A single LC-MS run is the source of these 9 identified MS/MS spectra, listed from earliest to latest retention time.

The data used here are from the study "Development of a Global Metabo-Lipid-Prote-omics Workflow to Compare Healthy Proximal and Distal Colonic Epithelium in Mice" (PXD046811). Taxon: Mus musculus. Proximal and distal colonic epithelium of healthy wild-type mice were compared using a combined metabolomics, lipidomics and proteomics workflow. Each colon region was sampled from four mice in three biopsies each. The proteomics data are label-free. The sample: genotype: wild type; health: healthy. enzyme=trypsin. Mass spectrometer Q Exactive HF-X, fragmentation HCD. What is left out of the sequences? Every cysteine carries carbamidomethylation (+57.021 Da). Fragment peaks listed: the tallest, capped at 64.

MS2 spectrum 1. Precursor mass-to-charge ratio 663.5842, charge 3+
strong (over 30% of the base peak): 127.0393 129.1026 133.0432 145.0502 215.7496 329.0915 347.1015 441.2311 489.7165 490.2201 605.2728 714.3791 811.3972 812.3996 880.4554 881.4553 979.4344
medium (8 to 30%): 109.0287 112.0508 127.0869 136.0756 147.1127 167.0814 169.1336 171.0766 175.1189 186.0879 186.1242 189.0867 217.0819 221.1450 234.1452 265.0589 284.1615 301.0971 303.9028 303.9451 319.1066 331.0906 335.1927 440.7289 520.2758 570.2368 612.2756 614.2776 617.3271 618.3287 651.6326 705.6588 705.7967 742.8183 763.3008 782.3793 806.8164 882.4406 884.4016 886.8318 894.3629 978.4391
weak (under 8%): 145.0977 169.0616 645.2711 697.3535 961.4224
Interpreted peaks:
imm C(cam)	133.04
y15++	886.83
y12++	705.80
y14++	806.82
y13++	763.30
b2	217.08
y1	175.12
y7	894.36
a2	189.09
Ranked matches:
- TDCSDGSDEKNCDCGLR (90%)
Mods: only the fixed ones | Monoisotopic mass: 1987.7306 Da | Explained intensity: 13% | Protein: Suppressor of tumorigenicity 14 protein homolog (St14, P56677) | Residues: 591-607

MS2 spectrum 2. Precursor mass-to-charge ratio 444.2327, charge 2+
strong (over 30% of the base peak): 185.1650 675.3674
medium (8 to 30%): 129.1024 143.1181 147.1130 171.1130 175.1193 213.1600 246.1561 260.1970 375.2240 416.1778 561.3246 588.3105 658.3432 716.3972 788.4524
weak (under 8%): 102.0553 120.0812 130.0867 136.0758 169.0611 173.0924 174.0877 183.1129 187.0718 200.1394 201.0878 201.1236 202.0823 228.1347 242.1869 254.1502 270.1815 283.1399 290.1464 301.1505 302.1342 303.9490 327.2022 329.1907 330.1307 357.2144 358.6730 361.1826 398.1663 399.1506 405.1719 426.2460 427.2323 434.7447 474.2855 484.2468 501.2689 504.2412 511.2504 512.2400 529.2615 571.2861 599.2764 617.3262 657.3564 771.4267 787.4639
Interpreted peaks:
y2	246.16
y5	588.31
y1	175.12
y3	361.18
y5-NH3	571.29
b2	187.07
b2-H2O	169.06
a1	102.06
Ranked matches:
- EGINIDAR (90%)
Mods: none | Monoisotopic mass: 886.4508 Da | Explained intensity: 9% | Protein: 2-5A-dependent ribonuclease (Rnasel, Q05921) | Residues: 262-269
Looks chimeric with: VINSVDIK [z=2] - y1 147.11, b2 213.16, y2 260.20, b3 327.20, y3 375.22, y5 561.32, y6 675.37, y7 788.45

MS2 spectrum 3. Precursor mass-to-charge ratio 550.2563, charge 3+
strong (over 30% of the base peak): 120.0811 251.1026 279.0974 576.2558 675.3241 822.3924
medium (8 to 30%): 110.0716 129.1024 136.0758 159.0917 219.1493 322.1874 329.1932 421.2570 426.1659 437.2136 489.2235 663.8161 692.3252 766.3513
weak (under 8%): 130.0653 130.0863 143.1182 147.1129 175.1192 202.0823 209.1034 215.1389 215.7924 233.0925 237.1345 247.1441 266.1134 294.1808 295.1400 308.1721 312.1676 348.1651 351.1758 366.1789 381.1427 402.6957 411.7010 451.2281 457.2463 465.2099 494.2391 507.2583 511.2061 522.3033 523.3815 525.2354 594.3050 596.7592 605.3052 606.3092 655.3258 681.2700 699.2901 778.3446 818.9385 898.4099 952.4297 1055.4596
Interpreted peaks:
imm F	120.08
imm Y	136.08
imm H	110.07
y1-H2O	129.10
y10++	663.82
y11++	692.33
y12+++	494.24
y1	147.11
b3	266.11
y1-NH3	130.09
y4	594.31
y2	294.18
b8	778.34
b11++	596.76
y3	457.25
b10	1055.46
Ranked matches:
- [Gln->pyro-Glu]-QGPGPSRDYNHYFK (99%)
Mods: cyclisation to pyroglutamate on the N-terminus | Monoisotopic mass: 1647.7430 Da | Explained intensity: 20% | Protein: Keratin, type I cytoskeletal 19 (Krt19, P19001) | Residues: 122-135
Looks chimeric with: DYFVSCPGR [z=2] - y1 175.12, b2 279.10, y3 329.19, b3 426.17, y4 489.22, b4 525.24, y5 576.26, y6 675.32, y7 822.39

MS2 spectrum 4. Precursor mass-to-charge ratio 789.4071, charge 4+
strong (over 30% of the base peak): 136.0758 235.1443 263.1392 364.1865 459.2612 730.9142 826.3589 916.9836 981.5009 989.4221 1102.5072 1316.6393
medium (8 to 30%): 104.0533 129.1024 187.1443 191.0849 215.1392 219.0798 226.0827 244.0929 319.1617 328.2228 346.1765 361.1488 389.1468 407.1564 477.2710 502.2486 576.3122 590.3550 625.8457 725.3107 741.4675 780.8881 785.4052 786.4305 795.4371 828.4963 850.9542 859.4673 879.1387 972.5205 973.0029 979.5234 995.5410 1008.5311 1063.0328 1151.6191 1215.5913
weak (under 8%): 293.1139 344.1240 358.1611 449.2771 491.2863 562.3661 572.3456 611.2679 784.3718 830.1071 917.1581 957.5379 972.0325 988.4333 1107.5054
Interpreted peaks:
y13++	730.91
b4-H2O	389.15
imm M	104.05
y25+++	879.14
y4	502.25
y28+++	979.52
y29+++	1008.53
a2	191.08
b2	219.08
y9	995.54
y1-H2O	129.10
b4	407.16
y7	785.41
y18++	972.03
y24+++	830.11
Ranked matches:
- MSSTIFSTGGKDPLSANHSLKPLPSVPEEK (90%)
Mods: none | Monoisotopic mass: 3153.6016 Da | Explained intensity: 19% | Protein: Serine/threonine-protein kinase PAK 2 (Pak2, Q8CIN4) | Residues: 18-47

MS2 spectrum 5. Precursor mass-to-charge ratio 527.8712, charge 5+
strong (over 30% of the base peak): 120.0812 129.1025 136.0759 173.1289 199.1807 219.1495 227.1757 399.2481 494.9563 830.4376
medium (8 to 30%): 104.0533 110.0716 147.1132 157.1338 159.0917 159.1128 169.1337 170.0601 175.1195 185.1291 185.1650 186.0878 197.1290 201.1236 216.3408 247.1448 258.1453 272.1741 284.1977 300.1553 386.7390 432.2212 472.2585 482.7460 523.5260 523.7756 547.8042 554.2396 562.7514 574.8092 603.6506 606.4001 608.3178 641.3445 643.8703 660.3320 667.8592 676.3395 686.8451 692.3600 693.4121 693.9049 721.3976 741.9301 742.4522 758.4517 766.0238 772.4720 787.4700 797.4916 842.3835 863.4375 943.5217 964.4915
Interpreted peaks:
a2	199.18
imm F	120.08
imm Y	136.08
b2	227.18
y21+++	766.02
y6	608.32
y13++	686.85
internal SLG	258.15
imm H	110.07
y1	175.12
y7	721.40
imm M	104.05
Ranked matches:
- ILLAMEHGNHFSLGCPHLGYAAAR (90%)
Mods: only the fixed ones | Monoisotopic mass: 2634.2948 Da | Explained intensity: 23% | Protein: Sphingosine kinase 2 (Sphk2, Q9JIA7) | Residues: 547-570
Looks chimeric with: LLGLDEQLR [z=2] - b3 284.20, y5 660.33, y7 830.44, y8 943.52

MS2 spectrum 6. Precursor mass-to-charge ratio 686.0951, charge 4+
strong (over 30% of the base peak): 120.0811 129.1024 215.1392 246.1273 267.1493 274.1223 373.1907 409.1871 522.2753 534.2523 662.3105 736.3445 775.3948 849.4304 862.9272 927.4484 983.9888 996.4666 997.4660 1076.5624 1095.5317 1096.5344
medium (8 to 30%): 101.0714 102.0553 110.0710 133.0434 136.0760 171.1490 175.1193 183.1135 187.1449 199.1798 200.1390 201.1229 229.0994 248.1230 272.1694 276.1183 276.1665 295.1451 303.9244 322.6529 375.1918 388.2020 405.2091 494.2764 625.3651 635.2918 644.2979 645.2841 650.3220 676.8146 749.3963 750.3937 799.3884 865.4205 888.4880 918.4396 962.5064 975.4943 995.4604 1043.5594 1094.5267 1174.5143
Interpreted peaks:
y5	662.31
b17++	927.45
y6	775.39
y4	534.25
b18++	983.99
b16++	862.93
imm E	102.06
y1	175.12
y3	405.21
y5-NH3	645.28
y2	276.17
y5-H2O	644.30
y5-H2O++	322.65
b17-H2O++	918.44
y6++	388.20
imm Q	101.07
imm H	110.07
Ranked matches:
- LGKELSSAESQLHDTQELLQEETR (90%)
Mods: none | Monoisotopic mass: 2740.3515 Da | Explained intensity: 31% | Protein: Myosin-14 (Myh14, Q6URW6) | Residues: 1327-1350

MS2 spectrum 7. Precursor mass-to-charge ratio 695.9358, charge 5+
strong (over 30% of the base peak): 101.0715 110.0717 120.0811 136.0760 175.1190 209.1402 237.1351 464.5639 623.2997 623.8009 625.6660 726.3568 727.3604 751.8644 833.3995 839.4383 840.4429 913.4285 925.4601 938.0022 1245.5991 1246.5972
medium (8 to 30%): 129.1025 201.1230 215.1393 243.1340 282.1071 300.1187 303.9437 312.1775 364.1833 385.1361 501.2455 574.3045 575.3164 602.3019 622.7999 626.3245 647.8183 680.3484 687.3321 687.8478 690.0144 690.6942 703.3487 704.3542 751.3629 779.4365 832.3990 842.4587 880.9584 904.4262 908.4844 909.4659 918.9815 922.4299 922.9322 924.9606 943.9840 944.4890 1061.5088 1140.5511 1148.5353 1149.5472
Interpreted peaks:
imm F	120.08
y12+++	464.56
imm Y	136.08
imm H	110.07
y1	175.12
y13-NH3++	751.86
b15-H2O++	913.43
imm Q	101.07
b15++ isotope	922.93
internal PGDD	385.14
a2	215.14
y7	908.48
y6	779.44
b15++	922.43
y11++	647.82
y13-H2O++	751.36
b2	243.13
y12-H2O++	687.33
Ranked matches:
- EIFFHYSEFKGDLETLQPGDDVEFTIKDR (90%)
Mods: none | Monoisotopic mass: 3474.6620 Da | Explained intensity: 30% | Protein: Cold shock domain-containing protein E1 (Csde1, Q91W50) | Residues: 208-236
Looks chimeric with: HVINFDLPSDIEEYVHR [z=3] - b2 237.14, y2 312.18, y5 703.35, b6 726.36, y6 832.40, b7 839.44

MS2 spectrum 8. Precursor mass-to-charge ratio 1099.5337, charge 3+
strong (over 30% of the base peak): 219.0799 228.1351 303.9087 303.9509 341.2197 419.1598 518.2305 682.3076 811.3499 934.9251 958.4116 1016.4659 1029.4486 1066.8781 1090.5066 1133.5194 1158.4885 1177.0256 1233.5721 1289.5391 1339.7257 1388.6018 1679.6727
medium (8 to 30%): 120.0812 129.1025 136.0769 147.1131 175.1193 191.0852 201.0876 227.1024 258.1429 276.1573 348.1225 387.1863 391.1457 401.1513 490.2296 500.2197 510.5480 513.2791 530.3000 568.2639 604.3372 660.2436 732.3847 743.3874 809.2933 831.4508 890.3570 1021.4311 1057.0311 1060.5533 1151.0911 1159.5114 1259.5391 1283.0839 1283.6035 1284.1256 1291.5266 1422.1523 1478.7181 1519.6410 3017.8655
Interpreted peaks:
y21++	1233.57
b2	228.14
y20++	1177.03
b3	341.22
y17++	1016.47
y16++	934.93
y19++	1133.52
b7	831.45
y24++	1422.15
imm F	120.08
b6	732.38
y8	1021.43
y1	175.12
y4	530.30
y22++	1283.08
y4-NH3	513.28
imm Y	136.08
y25++	1478.72
y10	1259.54
Ranked matches:
- VQLLDYVISSFYPEIQAAHTCDTDNIQR (90%)
Mods: only the fixed ones | Monoisotopic mass: 3295.5819 Da | Explained intensity: 30% | Protein: Protein adenylyltransferase SelO, mitochondrial (Selenoo, Q9DBC0) | Residues: 282-309
Looks chimeric with: SMEAVCMVMEAFENYEEK [z=2] - y1 147.11, b2 219.08, y2 276.16, b3 348.12, b4 419.16, b5 518.23, y4 568.26, y5 682.31, b7 809.29, y6 811.35, y7 958.41, y8 1029.45, y9 1158.49, y10 1289.54, y11 1388.60, y12 1519.64, y13 1679.67

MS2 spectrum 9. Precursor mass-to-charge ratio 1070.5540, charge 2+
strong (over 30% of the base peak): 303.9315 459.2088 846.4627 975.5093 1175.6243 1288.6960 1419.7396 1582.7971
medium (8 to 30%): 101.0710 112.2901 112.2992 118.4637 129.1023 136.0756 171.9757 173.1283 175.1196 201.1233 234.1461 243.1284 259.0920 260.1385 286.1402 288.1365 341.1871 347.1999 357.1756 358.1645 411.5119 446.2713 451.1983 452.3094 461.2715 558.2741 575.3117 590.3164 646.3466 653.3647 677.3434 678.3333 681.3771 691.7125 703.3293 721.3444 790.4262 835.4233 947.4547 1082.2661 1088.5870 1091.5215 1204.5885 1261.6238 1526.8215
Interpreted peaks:
y11	1175.62
y9	975.51
y8	846.46
y12	1288.70
b4	459.21
y14	1582.80
y13	1419.74
y10	1088.59
imm Y	136.08
y4	446.27
y6	646.35
b6-H2O	703.33
b2	201.12
b5	558.27
b8-H2O	947.45
y5	575.31
a2	173.13
y3	347.20
y1	175.12
internal EE	259.09
b6	721.34
Ranked matches:
- TVEEVYMLSIESLAEVTAR (90%)
Mods: none | Monoisotopic mass: 2139.0769 Da | Explained intensity: 50% | Protein: Protein Noxp20 (Fam114a1, Q9D281) | Residues: 440-458